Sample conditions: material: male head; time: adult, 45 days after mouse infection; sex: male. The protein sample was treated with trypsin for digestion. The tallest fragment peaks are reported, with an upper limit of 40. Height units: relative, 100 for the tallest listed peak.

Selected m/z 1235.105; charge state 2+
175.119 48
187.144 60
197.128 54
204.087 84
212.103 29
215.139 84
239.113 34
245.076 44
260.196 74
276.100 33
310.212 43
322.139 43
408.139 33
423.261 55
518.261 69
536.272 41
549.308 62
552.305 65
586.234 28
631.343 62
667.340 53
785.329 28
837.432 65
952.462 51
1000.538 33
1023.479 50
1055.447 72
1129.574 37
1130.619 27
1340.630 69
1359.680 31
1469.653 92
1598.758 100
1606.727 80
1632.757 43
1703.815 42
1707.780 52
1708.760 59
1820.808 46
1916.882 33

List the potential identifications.
ITISYAITHESTEADAVDEYLK
ID confidence: very high

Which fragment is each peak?
260.196 [y2]; 423.261 [y3]; 552.305 [y4]; 667.340 [y5]; 837.432 [y7]; 952.462 [y8]; 1340.630 [y12]; 1469.653 [y13]; 1606.727 [y14]; 1707.780 [y15]; 215.139 [b2]; 1000.538 [b9]; 1129.574 [b10]; 1632.757 [b15]; 1703.815 [b16]; 197.128 [b2-H2O]; 310.212 [b3-H2O]; 631.343 [b6-H2O]; 187.144 [a2]; 239.113 [int(TH)]; 245.076 [int(DE)]; 322.139 [int(SYA)]; 408.139 [int(DEY)]

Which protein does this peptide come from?
Rab GTPase domain-containing protein (A0A3Q0KDD7), residues 345 to 366.

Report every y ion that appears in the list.
y2, y3, y4, y5, y7, y8, y12, y13, y14 and y15.

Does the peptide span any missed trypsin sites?
No, none.